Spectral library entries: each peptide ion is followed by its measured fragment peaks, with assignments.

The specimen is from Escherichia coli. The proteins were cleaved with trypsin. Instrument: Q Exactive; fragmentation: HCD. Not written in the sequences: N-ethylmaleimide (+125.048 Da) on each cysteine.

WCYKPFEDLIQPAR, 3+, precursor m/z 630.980
* 120.081 , 97 (Imm-F)
* 129.102 , 661
* 130.065 , 261
* 132.081 , 267
* 136.075 , 81 (Imm-Y)
* 159.092 , 1000 (Imm-W)
* 170.060 , 700
* 175.119 , 355 (y1)
* 217.134 , 81 (int PF-CO)
* 221.877 , 255
* 221.900 , 67
* 232.796 , 54
* 245.129 , 94 (int PF)
* 304.032 , 84
* 343.208 , 708 (y3)
* 364.131 , 125
* 370.123 , 71
* 415.143 , 63 (b2)
* 453.258 , 73 (y4-H2O)
* 454.243 , 133 (y4-NH3)
* 471.265 , 619 (y4)
* 489.196 , 103 (int PFED)
* 584.353 , 363 (y5)
* 697.436 , 109 (y6)
* 812.457 , 181 (y7)
* 941.505 , 89 (y8)
* 1185.622 , 577 (y10)
* 1187.602 , 65
* 1240.631 , 77
Reliability: secure

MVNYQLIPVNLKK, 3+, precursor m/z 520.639
* 101.071 , 62 (Imm-Q)
* 102.128 , 113
* 104.053 , 278 (Imm-M)
* 120.081 , 56
* 120.870 , 29
* 121.078 , 39
* 129.102 , 391 (y1-H2O)
* 130.087 , 42 (y1-NH3)
* 131.097 , 52
* 136.076 , 277 (Imm-Y)
* 137.072 , 31
* 147.113 , 45 (y1)
* 149.045 , 49
* 158.100 , 181
* 167.055 , 296
* 168.055 , 33
* 169.134 , 169
* 170.696 , 28
* 197.129 , 151
* 200.139 , 49
* 203.121 , 380 (a2)
* 214.119 , 143
* 222.016 , 160
* 228.135 , 38
* 231.116 , 135 (b2)
* 239.097 , 44
* 242.150 , 46
* 242.186 , 41
* 250.118 , 143
* 257.198 , 30 (y2-H2O)
* 275.208 , 70 (y2)
* 278.113 , 61
* 292.130 , 68
* 299.061 , 584
* 301.058 , 233
* 304.047 , 37
* 311.171 , 521 (int PVN)
* 344.976 , 65
* 345.159 , 222 (b3)
* 345.975 , 57
* 360.030 , 50
* 389.147 , 54
* 396.261 , 131
* 405.215 , 48 (int YQL)
* 406.172 , 170 (int NYQ)
* 407.233 , 31
* 416.037 , 154
* 424.252 , 228 (int IPVN)
* 450.247 , 31
* 480.229 , 65 (a4)
* 502.335 , 172 (y4)
* 508.220 , 146 (b4)
* 525.250 , 112
* 537.214 , 39
* 547.300 , 58
* 552.347 , 104 (int PVNLK)
* 624.990 , 30
* 636.279 , 216 (b5)
* 649.396 , 35
* 698.456 , 1000 (y6)
* 732.339 , 70 (b6-NH3)
* 733.329 , 28
* 749.362 , 65 (b6)
* 811.544 , 57 (y7)
Reliability: secure